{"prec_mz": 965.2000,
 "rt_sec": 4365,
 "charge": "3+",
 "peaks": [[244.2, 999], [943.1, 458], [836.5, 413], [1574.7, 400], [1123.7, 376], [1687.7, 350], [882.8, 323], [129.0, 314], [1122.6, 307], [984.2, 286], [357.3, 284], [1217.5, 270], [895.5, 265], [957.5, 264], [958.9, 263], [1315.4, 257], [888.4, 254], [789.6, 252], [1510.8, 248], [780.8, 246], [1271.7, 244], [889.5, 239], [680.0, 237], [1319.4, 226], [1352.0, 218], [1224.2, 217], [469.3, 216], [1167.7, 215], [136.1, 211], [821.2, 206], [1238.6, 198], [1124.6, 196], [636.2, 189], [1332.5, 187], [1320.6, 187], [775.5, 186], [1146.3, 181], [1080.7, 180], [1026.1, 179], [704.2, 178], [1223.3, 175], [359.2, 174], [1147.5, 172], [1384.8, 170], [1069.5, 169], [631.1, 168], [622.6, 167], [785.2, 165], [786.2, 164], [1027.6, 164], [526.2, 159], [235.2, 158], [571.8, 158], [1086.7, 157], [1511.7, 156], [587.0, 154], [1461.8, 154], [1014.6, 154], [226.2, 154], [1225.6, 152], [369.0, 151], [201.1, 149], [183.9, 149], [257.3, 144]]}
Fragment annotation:
m/z 129.0: y1-H2O or b2++
m/z 136.1: immonium Y
m/z 235.2: b4++
m/z 257.3: b2
m/z 359.2: y3-H2O
m/z 469.3: b4
m/z 526.2: y9++
m/z 789.6: y7
m/z 836.5: b16++
m/z 882.8: b25+++
m/z 888.4: y8
m/z 1027.6: b9
m/z 1122.6: y10
m/z 1319.4: y25++
m/z 1510.8: y14
m/z 1511.7: y14 iso1
Assignment: KQIVETSIQSGVISSLTAYVAVNKETK
Reliability: 0.90
Elemental formula: C127H217N33O43
Monoisotopic mass: 2892.5808 Da
Precursor mass error: -0.9 ppm
Explained intensity: 25%
Bond coverage: 10 of 26
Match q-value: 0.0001
Protein: MGC83495 protein (vwa5a.2.L, Q6IND5)
Location: 570-596
Taxon: Xenopus laevis
Observed mass: 2892.578 Da
Residues whose order the peaks leave open: K1-Q2, I3-V4, E5-Q9, S10-I13, S14-L16, A21-E25, T26-K27

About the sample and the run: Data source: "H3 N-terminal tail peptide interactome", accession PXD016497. Organism: Xenopus laevis. Sample conditions: material: egg extract; extract: biotinylated H3.3 N-terminal tail peptide pull-down, streptavidin beads. The protease here was trypsin. Fragment spectra were generated by HCD and measured on Orbitrap Fusion. MS2 resolution: low (0.5 m/z tolerance).